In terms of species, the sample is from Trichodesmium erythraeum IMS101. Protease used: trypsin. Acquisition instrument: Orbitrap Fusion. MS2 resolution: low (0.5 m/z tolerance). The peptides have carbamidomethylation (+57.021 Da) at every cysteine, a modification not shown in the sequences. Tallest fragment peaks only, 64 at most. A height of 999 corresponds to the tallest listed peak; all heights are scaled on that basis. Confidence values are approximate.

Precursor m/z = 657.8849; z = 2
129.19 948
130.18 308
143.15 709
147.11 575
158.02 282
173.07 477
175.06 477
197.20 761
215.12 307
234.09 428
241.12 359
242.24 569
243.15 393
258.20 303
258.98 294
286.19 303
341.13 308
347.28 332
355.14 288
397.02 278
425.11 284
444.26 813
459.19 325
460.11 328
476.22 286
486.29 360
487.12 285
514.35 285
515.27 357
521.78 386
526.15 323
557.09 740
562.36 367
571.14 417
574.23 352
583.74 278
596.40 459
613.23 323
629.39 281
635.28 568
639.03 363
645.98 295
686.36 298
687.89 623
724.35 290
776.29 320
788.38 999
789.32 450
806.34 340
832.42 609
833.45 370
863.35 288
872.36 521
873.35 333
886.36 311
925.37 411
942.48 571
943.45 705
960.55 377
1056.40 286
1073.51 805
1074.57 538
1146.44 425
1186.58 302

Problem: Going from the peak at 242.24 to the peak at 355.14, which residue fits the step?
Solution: Taking the difference yields 112.90, in agreement with leucine or isoleucine (L/I), residue mass 113.08.

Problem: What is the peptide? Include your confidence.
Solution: KIIQGAVEELSK
Posterior probability: 0.99
Could also be: none found

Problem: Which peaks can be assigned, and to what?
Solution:
- y1, 147.11
- y2, 234.09
- b2, 242.24
- y3, 347.28
- b3, 355.14
- y4, 476.22
- y6-H2O, 686.36
- y8, 832.42
- y8 iso1, 833.45
- y9, 960.55
- y10, 1073.51
- y10 iso1, 1074.57
- y11, 1186.58

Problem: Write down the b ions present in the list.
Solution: b2 and b3.

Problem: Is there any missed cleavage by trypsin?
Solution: 1 skipped, after K1.